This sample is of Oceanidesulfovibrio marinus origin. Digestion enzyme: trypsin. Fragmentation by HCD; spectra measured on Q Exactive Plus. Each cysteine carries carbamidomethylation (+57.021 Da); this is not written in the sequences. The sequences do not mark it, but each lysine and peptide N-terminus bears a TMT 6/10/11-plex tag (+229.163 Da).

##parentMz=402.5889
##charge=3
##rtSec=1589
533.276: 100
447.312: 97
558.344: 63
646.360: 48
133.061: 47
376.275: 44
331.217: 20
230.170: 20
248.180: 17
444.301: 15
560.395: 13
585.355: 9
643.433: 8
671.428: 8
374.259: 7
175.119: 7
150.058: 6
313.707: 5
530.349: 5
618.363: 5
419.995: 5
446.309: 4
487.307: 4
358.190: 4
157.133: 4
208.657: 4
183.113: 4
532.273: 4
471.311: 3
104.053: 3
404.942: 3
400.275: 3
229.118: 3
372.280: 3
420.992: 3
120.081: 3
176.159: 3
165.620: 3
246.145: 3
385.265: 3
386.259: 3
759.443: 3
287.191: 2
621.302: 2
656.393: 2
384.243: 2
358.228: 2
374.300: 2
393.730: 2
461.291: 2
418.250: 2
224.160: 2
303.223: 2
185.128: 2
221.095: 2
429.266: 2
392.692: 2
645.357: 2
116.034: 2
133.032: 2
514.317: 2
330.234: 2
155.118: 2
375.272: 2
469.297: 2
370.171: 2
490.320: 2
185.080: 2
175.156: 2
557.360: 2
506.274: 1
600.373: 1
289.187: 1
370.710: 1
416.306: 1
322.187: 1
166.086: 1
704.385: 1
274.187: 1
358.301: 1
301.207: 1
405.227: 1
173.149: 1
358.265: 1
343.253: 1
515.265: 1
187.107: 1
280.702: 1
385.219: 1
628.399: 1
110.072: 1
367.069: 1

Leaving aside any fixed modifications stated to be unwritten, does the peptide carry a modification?
None to report.

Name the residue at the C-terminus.
Lysine, K.

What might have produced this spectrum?
TSDIIAK
Confidence in the match: high, 98%

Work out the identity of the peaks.
157.133 int. IA-CO | 185.128 int. IA | 224.160 y2²⁺ | 229.118 int. DI | 230.170 cleaved tag | 280.702 y3²⁺ | 303.223 a1 | 331.217 b1 | 358.265 y1-H2O | 376.275 y1 | 418.250 b2 | 429.266 y6-H2O²⁺ | 447.312 y2 | 515.265 b3-H2O | 533.276 b3 | 560.395 y3 | 618.363 a4 | 646.360 b4 | 759.443 b5